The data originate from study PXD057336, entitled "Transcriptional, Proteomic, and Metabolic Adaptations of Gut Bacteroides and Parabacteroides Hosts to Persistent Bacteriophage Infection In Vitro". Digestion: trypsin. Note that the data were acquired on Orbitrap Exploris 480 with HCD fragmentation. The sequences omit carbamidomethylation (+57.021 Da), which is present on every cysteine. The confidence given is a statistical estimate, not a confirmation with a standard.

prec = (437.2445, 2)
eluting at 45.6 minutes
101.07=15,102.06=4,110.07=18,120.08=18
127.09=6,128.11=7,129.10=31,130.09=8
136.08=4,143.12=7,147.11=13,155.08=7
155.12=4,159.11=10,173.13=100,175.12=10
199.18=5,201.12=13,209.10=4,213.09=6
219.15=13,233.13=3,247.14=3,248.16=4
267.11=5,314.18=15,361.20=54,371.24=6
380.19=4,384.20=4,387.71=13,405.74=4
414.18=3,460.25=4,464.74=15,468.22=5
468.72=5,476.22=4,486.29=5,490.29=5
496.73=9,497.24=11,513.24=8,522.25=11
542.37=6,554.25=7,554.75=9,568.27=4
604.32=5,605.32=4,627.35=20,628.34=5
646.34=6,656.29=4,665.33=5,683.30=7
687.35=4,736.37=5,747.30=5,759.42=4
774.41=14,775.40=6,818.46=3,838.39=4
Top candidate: VFHEITK (99%)
PTMs: none; Chemical formula: C41H64N10O11; Matched intensity: 29%; Measured neutral mass: 872.474 Da
Peak annotations: [(129.10, "y1-H2O"), (627.35, "y5"), (110.07, "immonium H"), (120.08, "immonium F"), (314.18, "y5^2"), (219.15, "a2"), (147.11, "y1"), (387.71, "y6^2"), (130.09, "y1-NH3"), (513.24, "b4"), (490.29, "y4"), (248.16, "y2"), (380.19, "HEI internal"), (102.06, "immonium E"), (384.20, "b3"), (414.18, "FHE internal"), (247.14, "b2")]